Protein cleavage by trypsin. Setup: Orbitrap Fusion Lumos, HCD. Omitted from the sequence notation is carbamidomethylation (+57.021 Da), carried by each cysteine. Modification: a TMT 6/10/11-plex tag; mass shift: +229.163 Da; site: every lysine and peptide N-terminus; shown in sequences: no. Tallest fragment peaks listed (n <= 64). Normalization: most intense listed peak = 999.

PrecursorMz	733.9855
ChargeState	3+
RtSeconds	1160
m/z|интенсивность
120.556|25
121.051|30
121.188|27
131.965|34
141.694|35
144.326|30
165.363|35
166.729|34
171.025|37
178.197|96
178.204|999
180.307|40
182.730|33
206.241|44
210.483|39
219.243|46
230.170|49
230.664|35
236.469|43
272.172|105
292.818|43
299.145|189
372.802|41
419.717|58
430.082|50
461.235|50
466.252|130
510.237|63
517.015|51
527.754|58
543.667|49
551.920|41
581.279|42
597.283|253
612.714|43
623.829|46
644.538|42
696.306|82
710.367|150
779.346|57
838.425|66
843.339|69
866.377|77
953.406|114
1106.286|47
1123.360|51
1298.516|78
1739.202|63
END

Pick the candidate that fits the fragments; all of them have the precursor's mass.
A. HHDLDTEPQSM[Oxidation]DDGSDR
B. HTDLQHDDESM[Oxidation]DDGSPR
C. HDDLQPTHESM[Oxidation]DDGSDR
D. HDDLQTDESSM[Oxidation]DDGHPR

Answer D: HDDLQTDESSM[Oxidation]DDGHPR. Matched b and y ions per candidate: 0 for A, 1 for B, 5 for C and 11 for D.

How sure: very high, 99%
Marked peaks: y2 (272.17), y4 (466.25), y5 (581.28), y6 (696.31), y7 (843.34), b3 (597.28), b3 2+ (299.15), b4 (710.37), b5 (838.43), b5 2+ (419.72), b7 2+ (527.75), y7-CH4SO (779.35), y8-CH4SO (866.38), y9-CH4SO (953.41), y12-CH4SO (1298.52), b6-H2O 2+ (461.24), cleaved tag (230.17)